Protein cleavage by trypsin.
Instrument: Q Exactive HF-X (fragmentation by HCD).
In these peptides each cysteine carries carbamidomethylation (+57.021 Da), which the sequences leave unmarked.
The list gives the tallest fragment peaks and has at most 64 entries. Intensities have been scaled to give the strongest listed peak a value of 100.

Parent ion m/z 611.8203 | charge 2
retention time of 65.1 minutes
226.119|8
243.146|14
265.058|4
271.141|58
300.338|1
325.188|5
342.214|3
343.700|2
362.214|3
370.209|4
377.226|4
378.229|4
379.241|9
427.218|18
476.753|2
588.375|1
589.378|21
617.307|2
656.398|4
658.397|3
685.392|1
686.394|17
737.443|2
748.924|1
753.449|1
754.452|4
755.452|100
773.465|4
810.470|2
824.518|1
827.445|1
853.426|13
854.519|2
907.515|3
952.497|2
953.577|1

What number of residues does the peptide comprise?
Peptide length = 11 residues.

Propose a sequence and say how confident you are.
GNVVPS[Phospho]PLPTR[Label:13C(6)] (99%)

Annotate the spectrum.
y3 = 379.24, y5 = 589.38, y7 = 853.43, y7^2 = 427.22, y8 = 952.50, y8^2 = 476.75, b3 = 271.14, b4 = 370.21, y3-NH3 = 362.21, y6-H3PO4 = 658.40, y7-H3PO4 = 755.45, y7-H3PO4^2 = 378.23, y8-H3PO4 = 854.52, a3 = 243.15, a4 = 342.21, int. PS[Phospho] = 265.06